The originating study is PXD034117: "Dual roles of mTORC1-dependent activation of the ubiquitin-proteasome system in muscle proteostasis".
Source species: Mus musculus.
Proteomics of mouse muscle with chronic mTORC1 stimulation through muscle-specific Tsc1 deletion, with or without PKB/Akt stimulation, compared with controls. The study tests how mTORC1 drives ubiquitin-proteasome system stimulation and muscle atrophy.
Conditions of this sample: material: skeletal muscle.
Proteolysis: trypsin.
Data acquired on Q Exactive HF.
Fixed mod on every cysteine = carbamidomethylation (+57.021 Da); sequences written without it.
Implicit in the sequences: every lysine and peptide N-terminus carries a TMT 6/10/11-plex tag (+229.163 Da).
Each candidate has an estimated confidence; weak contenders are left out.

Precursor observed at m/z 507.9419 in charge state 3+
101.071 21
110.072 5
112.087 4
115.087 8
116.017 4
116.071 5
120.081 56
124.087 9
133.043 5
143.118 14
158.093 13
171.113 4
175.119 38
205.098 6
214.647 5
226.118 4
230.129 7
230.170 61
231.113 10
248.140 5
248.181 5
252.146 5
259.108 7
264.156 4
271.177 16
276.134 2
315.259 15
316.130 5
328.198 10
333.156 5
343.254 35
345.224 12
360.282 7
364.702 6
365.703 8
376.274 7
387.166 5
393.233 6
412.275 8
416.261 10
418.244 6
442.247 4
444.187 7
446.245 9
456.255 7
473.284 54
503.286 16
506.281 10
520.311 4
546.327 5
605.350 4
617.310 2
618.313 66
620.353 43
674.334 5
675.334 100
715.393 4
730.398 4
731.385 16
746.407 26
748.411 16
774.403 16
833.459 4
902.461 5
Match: ICDGVQFGAGIR, almost certain
Modified residues: only the fixed ones
Formula: C63[13C]4H109N18[15N]O19S
Calculated mass: 1520.7972 Da
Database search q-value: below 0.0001
Species: Mus musculus
Assignments: 675.334 b4 | 618.313 b3 | 230.170 intact tag | 120.081 Imm-F | 473.284 y5 | 620.353 y6 | 175.119 y1 | 343.254 b1 | 746.407 a5 | 101.071 Imm-Q | 503.286 b2 | 748.411 y7 | 731.385 y7-NH3 | 774.403 b5 | 271.177 y2-NH3 | 315.259 a1 | 143.118 int. GI-CO | 158.093 y1-NH3 | 345.224 y3 | 416.261 y4 | 328.198 y3-NH3 | 456.255 y5-NH3 | 205.098 int. FG | 902.461 b6 | 333.156 int. QFG | 133.043 Imm-C(cam) | 248.140 int. QF-CO | 171.113 int. GI | 112.087 Imm-R-NH3 | 276.134 int. QF